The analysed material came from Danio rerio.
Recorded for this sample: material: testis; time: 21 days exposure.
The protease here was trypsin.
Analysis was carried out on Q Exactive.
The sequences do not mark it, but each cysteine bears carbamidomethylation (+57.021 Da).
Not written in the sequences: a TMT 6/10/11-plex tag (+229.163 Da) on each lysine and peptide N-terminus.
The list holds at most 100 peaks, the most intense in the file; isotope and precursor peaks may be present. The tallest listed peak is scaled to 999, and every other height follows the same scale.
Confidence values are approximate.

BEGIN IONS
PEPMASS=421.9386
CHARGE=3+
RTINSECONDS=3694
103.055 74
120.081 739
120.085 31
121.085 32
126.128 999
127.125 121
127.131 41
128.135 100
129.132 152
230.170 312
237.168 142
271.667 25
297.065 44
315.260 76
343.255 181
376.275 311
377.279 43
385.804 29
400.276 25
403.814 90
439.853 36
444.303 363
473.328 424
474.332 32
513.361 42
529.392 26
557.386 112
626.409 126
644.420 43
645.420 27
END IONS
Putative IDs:
#1 LTISFPK - 0.99
Intensity explained: 92%; Bond coverage: 6 of 6; Protein match: Gastrotropin (fabp6, Q6IMW5)
Fragment assignments: Imm-F = 120.08 | Imm-F isotope = 121.09 | reporter ion = 126.13 | reporter ion = 127.13 | reporter ion = 127.13 | reporter ion = 128.14 | reporter ion = 129.13 | tag ion = 230.17 | y2++ = 237.17 | a1 = 315.26 | b1 = 343.26 | y1 = 376.28 | y1 isotope = 377.28 | b2 = 444.30 | y2 = 473.33 | y2 isotope = 474.33 | a3 = 529.39 | b3 = 557.39 | b4-H2O = 626.41 | b4 = 644.42 | b4 isotope = 645.42